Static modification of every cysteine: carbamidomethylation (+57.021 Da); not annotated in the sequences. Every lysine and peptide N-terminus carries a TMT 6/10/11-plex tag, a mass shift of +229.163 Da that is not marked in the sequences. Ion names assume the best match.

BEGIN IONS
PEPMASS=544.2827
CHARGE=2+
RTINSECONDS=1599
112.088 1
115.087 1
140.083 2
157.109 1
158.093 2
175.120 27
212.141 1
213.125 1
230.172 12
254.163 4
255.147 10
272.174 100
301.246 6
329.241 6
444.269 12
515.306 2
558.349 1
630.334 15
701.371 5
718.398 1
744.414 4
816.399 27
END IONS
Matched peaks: y1 (175.120); y2 (272.174); b1 (329.241); b2 (444.269); b3 (515.306); b4 (630.334); b5 (701.371); b6 (816.399); y1-H2O (157.109); y1-NH3 (158.093); y2-H2O (254.163); y2-NH3 (255.147); a1 (301.246); immonium R-NH3 (112.088); tag ion (230.172)
Peptide: VDADADPR 99%
Molecular formula: C42[13C]4H75N12[15N]O17 | Mass error: +0.0 ppm | Bond coverage: 7 of 7 | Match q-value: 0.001 | Protein match: Monocyte differentiation antigen CD14 (CD14, P08571) | Organism: Homo sapiens

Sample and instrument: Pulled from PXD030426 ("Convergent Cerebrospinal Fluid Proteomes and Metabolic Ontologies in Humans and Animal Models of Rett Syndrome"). Species in the dataset: Homo sapiens and Rattus norvegicus. Digestion: trypsin. Instrument: Orbitrap Fusion Lumos, HCD.